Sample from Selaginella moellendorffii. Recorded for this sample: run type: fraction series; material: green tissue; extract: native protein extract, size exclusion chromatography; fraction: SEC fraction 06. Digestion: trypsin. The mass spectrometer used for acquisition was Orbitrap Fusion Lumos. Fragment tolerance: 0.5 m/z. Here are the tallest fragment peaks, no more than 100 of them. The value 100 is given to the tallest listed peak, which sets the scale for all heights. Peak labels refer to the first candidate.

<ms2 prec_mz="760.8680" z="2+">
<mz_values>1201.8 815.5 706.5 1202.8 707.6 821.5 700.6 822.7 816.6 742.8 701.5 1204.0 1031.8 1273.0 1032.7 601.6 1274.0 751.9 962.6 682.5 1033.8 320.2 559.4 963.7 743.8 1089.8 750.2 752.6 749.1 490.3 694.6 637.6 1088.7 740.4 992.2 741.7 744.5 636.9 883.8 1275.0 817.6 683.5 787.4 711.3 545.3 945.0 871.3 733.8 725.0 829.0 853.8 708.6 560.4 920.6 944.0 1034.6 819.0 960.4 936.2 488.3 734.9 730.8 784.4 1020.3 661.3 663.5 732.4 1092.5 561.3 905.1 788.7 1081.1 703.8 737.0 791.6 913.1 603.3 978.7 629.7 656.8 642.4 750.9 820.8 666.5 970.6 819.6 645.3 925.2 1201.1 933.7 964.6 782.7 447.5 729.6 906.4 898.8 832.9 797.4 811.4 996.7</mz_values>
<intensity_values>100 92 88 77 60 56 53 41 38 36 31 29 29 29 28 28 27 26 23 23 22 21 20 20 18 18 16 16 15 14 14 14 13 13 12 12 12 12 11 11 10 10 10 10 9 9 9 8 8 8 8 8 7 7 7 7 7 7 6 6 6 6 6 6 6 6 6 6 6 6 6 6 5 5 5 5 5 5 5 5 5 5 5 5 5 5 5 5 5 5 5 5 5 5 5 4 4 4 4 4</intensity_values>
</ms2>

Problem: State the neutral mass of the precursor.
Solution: 1519.721 Da = 2 × (m/z − 1.00728).

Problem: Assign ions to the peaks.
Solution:
mz,ion
320.2,y3+
490.3,y5+
603.3,y6+
700.6,y7+
815.5,y8+
962.6,y9+
559.4,b6+
706.5,b7+
821.5,b8+
1088.7,b11+
1201.8,b12+
682.5,y7-H2O+
797.4,y8-H2O+
751.9,precursor-H2O++
560.4,b6+ isotope
683.5,y7-H2O+ isotope
701.5,y7+ isotope
816.6,y8+ isotope
1202.8,b12+ isotope

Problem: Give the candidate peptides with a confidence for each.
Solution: IYPGGAFDPLGLADD - confident, 99%